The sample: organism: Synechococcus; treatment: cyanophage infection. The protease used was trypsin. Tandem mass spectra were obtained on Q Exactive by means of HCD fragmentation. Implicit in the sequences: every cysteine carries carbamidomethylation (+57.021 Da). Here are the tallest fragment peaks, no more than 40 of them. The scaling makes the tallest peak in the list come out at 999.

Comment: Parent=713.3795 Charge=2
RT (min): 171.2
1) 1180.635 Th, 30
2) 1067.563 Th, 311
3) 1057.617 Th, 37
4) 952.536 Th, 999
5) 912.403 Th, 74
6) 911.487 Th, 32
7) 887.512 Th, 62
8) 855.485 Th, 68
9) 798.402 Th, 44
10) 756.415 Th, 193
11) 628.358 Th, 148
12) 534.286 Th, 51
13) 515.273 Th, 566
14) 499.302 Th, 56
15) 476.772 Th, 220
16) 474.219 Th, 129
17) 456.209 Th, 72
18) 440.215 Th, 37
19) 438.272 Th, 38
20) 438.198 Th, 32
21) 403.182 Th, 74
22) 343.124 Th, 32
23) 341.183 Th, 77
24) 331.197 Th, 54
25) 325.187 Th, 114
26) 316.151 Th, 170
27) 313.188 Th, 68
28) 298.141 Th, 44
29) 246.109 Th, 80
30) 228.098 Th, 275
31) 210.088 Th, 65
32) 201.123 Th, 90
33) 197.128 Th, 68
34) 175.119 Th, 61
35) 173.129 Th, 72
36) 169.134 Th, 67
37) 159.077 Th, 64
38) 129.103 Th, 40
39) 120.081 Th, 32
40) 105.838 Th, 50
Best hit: ASSLDPVQIPGWR
Estimated confidence: 99%
Modified residues: none
Chemical formula: C64H100N18O19
Theoretical neutral mass: 1424.7412 Da
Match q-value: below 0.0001
Assigned peaks:
- y1, 175.119
- y4, 515.273
- y5, 628.358
- y6, 756.415
- y7, 855.485
- y8, 952.536
- y8(2+), 476.772
- y9, 1067.563
- y9(2+), 534.286
- b2, 159.077
- b3, 246.109
- b5, 474.219
- b8, 798.402
- b9, 911.487
- b3-H2O, 228.098
- b4-H2O, 341.183
- b5-H2O, 456.209
- internal-PV-CO, 169.134
- internal-SL-CO, 173.129
- internal-PV, 197.128
- internal-SL, 201.123
- internal-SLD-H2O, 298.141
- internal-SLD, 316.151
- internal-PVQ, 325.187
- internal-SSLD, 403.182
- internal-PVQI, 438.272
- internal-DPVQ, 440.215